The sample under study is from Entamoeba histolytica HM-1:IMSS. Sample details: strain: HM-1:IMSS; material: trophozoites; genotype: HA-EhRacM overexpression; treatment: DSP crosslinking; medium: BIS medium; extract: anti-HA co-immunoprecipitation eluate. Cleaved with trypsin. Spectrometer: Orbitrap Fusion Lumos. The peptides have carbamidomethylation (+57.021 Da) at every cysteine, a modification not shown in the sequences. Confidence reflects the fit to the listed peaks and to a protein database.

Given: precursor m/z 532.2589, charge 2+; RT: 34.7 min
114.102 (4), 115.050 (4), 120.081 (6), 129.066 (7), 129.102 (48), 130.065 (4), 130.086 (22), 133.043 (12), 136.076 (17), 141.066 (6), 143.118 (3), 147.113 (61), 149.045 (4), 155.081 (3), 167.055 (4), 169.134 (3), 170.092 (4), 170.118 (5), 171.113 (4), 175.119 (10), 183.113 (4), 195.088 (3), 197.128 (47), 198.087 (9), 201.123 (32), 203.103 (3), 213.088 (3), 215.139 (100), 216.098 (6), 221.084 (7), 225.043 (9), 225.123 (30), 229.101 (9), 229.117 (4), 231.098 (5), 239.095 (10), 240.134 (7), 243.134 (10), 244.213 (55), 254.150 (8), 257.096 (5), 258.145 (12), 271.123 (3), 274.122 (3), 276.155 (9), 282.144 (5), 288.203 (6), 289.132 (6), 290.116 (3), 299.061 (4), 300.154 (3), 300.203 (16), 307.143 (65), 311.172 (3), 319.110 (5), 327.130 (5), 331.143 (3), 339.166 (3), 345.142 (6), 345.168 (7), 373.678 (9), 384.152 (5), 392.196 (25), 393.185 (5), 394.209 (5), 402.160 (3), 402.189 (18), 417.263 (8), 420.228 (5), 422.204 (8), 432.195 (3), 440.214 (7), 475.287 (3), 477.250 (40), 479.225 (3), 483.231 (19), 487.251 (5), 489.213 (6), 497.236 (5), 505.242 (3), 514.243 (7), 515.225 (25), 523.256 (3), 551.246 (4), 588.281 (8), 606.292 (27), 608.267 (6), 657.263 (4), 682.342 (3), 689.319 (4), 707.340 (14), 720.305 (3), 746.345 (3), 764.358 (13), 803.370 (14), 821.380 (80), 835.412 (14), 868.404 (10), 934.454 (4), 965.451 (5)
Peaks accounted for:
147.11 → y1 +K
307.14 → y2 +C
420.23 → y3 +I
477.25 → y4 +G
606.29 → y5 +E
707.34 → y6 +T
764.36 → y7 +G
821.38 → y8 +G
243.13 → b2 +EL
300.15 → b3 +G
129.10 → y1-18
130.09 → y1-17
289.13 → y2-18
290.12 → y2-17
588.28 → y5-18
345.17 → y6-18^2
746.35 → y7-18
373.68 → y7-18^2
803.37 → y8-18
402.19 → y8-18^2
225.12 → b2-18
282.14 → b3-18
339.17 → b4-18
440.21 → b5-18
215.14 → a2
523.26 → prec-18^2
115.05 → GG internal
143.12 → LG-28 internal
171.11 → LG internal
198.09 → GGT-18 internal
203.10 → TE-28 internal
213.09 → TE-18 internal
216.10 → GGT internal
231.10 → TE internal
274.12 → IC internal
331.14 → GIC internal
345.14 → GGTE internal
133.04 → imm(C(cam))
Putative peptide: ELGGTEGICK - 0.99
Modifications: only the fixed ones
Formula: C43H74N12O17S
Theoretical neutral mass: 1062.5016 Da
Mass error: +1.6 ppm
Explained intensity: 56%
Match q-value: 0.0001
Observed mass: 1062.503 Da